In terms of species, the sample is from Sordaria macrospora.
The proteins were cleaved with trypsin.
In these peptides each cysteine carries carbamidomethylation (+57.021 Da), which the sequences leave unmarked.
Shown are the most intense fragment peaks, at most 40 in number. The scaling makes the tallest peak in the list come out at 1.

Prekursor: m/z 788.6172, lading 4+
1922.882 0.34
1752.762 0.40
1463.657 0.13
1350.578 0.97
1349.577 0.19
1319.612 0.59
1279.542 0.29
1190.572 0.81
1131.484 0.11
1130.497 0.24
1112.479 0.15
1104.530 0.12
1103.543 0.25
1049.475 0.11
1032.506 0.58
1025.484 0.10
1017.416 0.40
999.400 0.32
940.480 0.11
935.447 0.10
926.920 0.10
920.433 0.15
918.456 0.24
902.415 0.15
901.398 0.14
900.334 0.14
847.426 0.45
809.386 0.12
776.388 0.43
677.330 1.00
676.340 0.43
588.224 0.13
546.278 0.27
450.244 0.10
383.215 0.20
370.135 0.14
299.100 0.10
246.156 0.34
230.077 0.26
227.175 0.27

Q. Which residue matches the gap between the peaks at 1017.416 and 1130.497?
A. The peaks are 113.081 apart, matching leucine or isoleucine (L/I) with residue mass 113.084.

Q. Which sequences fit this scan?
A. NDSAEAGN(deam)GTVLVAVGDNFESANAAVMYHAR (confidence 0.90)

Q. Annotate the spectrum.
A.
y11 1190.572
y12 1319.612
y9 1032.506
y7 847.426
y6 776.388
y16 1752.762
b11 1017.416
y2 246.156
y18 1922.882
b11-H2O 999.400
y4 546.278
b2 230.077
y10 1103.543
y8 918.456
b12 1130.497
y3 383.215
b12-H2O 1112.479
b10-H2O 900.334
b4-H2O 370.135
b6 588.224
b3-H2O 299.100

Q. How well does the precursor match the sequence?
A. Computed m/z 788.6151, giving +2.7 ppm error.

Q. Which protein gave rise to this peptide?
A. Alpha-galactosidase (SMACR_05810, A0A8S8ZLT1), residues 268 to 298.